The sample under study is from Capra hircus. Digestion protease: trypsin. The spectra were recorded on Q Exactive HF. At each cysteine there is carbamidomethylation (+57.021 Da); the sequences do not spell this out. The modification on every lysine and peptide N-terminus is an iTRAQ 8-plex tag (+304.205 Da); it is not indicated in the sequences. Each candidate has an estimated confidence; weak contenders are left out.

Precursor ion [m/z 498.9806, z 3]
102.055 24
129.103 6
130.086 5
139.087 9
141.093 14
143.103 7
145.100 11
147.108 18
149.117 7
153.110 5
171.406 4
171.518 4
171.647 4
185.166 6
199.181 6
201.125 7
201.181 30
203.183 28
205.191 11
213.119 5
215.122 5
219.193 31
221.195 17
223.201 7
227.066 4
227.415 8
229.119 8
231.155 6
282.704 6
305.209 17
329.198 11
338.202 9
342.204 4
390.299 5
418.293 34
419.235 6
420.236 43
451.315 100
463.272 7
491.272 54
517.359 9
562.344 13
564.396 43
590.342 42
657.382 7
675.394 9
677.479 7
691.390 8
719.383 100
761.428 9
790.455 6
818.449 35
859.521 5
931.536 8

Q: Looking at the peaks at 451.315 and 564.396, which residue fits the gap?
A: The two peaks differ by 113.081; this matches leucine or isoleucine (L/I), residue mass 113.084.

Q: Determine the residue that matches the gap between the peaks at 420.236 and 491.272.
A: The gap amounts to 71.036; the matching residue is alanine (A) at residue mass 71.037.

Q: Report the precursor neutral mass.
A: The calculation (m/z − 1.00728) × 3 returns 1493.920 Da.

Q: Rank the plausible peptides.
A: DAVEVLIK (99%)

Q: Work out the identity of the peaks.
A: Imm-E at 102.055, y2²⁺ at 282.704, tag ion at 305.209, b1 at 420.236, y1 at 451.315, a2 at 463.272, b2 at 491.272, a3 at 562.344, y2 at 564.396, b3 at 590.342, y3 at 677.479, a4 at 691.390, b4 at 719.383, a5 at 790.455, b5 at 818.449, b6 at 931.536